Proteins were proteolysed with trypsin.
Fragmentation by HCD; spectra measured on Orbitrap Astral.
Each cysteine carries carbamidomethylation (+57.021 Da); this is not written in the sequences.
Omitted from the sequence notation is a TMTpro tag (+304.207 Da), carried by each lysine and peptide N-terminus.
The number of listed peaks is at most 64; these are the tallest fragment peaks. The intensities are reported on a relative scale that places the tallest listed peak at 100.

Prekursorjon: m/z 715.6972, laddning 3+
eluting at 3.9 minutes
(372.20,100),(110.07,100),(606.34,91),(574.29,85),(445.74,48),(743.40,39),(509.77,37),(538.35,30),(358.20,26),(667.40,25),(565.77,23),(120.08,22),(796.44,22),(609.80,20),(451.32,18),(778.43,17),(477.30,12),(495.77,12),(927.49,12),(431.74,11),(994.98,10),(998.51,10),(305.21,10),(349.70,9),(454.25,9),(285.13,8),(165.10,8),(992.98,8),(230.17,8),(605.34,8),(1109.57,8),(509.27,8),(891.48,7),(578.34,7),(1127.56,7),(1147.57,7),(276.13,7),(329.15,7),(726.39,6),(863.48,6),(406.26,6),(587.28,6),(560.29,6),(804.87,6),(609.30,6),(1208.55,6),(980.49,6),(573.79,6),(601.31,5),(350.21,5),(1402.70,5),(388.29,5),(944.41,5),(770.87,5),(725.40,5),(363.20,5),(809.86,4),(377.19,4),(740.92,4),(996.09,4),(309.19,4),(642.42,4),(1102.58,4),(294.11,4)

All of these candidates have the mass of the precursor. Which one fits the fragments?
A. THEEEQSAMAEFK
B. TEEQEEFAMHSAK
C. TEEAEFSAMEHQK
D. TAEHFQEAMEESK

It's D: TAEHFQEAMEESK.

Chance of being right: 0.99
Annotated peaks: 110.07 immonium H, 120.08 immonium F, 276.13 internal FQ, 285.13 internal HF, 305.21 intact tag, 329.15 internal QEA, 363.20 b_4-H2O++, 372.20 b_4++, 406.26 b_1+, 445.74 b_5++, 451.32 y_1+, 477.30 b_2+, 509.77 b_6++, 538.35 y_2+, 565.77 b_7-NH3++, 574.29 b_7++, 578.34 a_3+, 606.34 b_3+, 609.80 b_8++, 667.40 y_3+, 725.40 b_4-H2O+, 743.40 b_4+, 778.43 y_4-H2O+, 796.44 y_4+, 927.49 y_5+, 980.49 y_6-H2O+, 998.51 y_6+, 1127.56 y_7+, 1147.57 b_7+, 1402.70 y_9+